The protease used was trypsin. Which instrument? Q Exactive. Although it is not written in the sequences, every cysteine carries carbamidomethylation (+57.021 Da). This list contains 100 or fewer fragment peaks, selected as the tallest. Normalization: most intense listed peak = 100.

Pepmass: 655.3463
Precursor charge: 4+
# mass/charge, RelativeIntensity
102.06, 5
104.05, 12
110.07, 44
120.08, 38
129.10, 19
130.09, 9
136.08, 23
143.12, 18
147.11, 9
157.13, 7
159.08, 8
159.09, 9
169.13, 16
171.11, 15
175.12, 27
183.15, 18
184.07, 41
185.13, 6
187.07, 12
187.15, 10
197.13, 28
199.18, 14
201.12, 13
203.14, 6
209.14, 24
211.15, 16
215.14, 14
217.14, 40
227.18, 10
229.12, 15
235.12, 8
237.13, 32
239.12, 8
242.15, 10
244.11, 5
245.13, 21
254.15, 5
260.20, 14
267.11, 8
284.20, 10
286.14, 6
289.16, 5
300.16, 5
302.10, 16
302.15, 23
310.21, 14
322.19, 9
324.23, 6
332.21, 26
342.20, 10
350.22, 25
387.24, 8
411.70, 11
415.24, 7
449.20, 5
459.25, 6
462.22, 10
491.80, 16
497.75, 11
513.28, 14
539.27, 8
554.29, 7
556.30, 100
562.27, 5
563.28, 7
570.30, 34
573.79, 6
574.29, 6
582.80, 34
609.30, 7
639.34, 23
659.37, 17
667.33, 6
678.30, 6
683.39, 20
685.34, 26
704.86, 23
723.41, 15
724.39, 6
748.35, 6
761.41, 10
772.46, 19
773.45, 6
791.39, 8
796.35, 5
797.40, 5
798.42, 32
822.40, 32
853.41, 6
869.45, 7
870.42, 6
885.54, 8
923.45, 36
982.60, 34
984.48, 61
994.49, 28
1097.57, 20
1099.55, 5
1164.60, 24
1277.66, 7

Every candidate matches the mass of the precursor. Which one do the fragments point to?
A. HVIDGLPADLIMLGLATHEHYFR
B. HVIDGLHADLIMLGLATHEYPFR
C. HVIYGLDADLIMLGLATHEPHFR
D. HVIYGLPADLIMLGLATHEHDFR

Candidate C: HVIYGLDADLIMLGLATHEPHFR.

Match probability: 99%
Identified fragments: 175.12: y1+; 322.19: y2+; 459.25: y3+; 556.30: y4+; 685.34: y5+; 229.12: y5+++; 822.40: y6+; 411.70: y6++; 923.45: y7+; 462.22: y7++; 994.49: y8+; 497.75: y8++; 554.29: y9++; 1164.60: y10+; 582.80: y10++; 639.34: y11++; 704.86: y12++; 761.41: y13++; 237.13: b2+; 350.22: b3+; 513.28: b4+; 570.30: b5+; 683.39: b6+; 342.20: b6++; 798.42: b7+; 869.45: b8+; 984.48: b9+; 1097.57: b10+; 539.27: y4-NH3+; 667.33: y5-H2O+; 573.79: y10-H2O++; 574.29: y10-NH3++; 332.21: b3-H2O+; 209.14: a2+; 143.12: internal GL-CO; 157.13: internal LA-CO; 159.08: internal DA-CO; 171.11: internal GL; 185.13: internal LA; 187.07: internal DA; 199.18: internal LI-CO; 217.14: internal IM-CO; 227.18: internal LI; 239.12: internal TH; 242.15: internal GLA; 245.13: internal IM; 267.11: internal HE; 284.20: internal LGL; 286.14: internal GLD; 300.16: internal LDA; 302.10: internal DAD; 302.15: internal MLG; 415.24: internal IMLG; 449.20: internal YGLD; 102.06: imm. E; 104.05: imm. M; 110.07: imm. H; 120.08: imm. F; 136.08: imm. Y